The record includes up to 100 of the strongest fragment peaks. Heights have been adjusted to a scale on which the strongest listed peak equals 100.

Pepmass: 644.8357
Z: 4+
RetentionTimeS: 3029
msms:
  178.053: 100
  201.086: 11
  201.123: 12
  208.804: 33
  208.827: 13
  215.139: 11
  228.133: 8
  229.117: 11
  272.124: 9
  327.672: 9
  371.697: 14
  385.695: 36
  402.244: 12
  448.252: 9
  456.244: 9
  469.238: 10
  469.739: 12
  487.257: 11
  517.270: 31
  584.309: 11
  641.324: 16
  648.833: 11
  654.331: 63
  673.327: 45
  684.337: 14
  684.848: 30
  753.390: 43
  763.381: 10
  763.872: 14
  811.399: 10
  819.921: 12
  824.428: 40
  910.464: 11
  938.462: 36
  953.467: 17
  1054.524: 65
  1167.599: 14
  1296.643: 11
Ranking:
* TADKAWPPALSAAELTEAVHDNLR (99%)
Theoretical neutral mass: 2575.3031 Da; Explained intensity: 69%; Cleavages seen: 15 of 23; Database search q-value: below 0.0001; Taxon: Amycolatopsis mediterranei; Observed mass: 2575.314 Da; Order not shown by the fragments: T1-A5, P8-A9, S11-A12, N22-R24
Interpreted peaks:
201.086 → int AE
201.123 → int LS
215.139 → int LT
228.133 → int NL
272.124 → int AAE
327.672 → y5(2+)
385.695 → b7(2+)
402.244 → y3
469.238 → b5-H2O
469.739 → b9(2+)
487.257 → b5
517.270 → y4
584.309 → y10(2+)
648.833 → y11(2+)
654.331 → y5
673.327 → b6
684.337 → y12(2+)
753.390 → y6
763.381 → y14(2+)
811.399 → y15-NH3(2+)
819.921 → y15(2+)
824.428 → y7
938.462 → b9
953.467 → y8
1054.524 → y9
1167.599 → y10
1296.643 → y11

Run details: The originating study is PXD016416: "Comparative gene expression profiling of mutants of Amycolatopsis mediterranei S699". The biological source of the sample is Amycolatopsis mediterranei S699. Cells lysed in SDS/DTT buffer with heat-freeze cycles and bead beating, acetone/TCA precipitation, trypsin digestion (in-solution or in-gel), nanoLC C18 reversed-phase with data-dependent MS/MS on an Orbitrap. Conditions of this sample: material: cells. Proteolysis was carried out with trypsin. Mass spectrometer used: Q Exactive.